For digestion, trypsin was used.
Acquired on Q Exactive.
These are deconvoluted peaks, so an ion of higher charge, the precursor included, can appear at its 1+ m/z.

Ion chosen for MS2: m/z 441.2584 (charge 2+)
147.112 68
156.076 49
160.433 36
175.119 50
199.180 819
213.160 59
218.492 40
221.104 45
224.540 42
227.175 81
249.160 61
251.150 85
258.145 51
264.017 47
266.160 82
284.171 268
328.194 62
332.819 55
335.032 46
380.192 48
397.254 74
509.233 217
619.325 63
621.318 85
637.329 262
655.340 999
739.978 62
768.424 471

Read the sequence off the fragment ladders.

Charge 2+ and m/z 441.2584 put the neutral mass of the precursor at 880.502 Da.

Here is the y series, read from the C-terminus and starting from water plus a proton (19.018):
y1 147.112: +128.094 = K
y2 284.171: +137.059 = H
y3 397.254: +113.083 = L/I
y5 655.340: +258.086 = maybe E + E
y6 768.424: +113.084 = L/I
What is left from the last y ion to MH+: 113.09 = L/I

These singly charged ions give only part of the sequence: LL[gap 258.086]LHK. Read L as L or I.

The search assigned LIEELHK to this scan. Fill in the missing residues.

The gap of 258.086 is EE, calculated 258.085.
Calculated mass 880.502 Da; observed 880.502 Da.

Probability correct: 99%
Peaks accounted for: y1 (147.112); y2 (284.171); y3 (397.254); y5 (655.340); y6 (768.424); b2 (227.175); y2-H2O (266.160); y5-H2O (637.329); a2 (199.180); internal LH (251.150); internal ELH (380.192); internal EELH (509.233)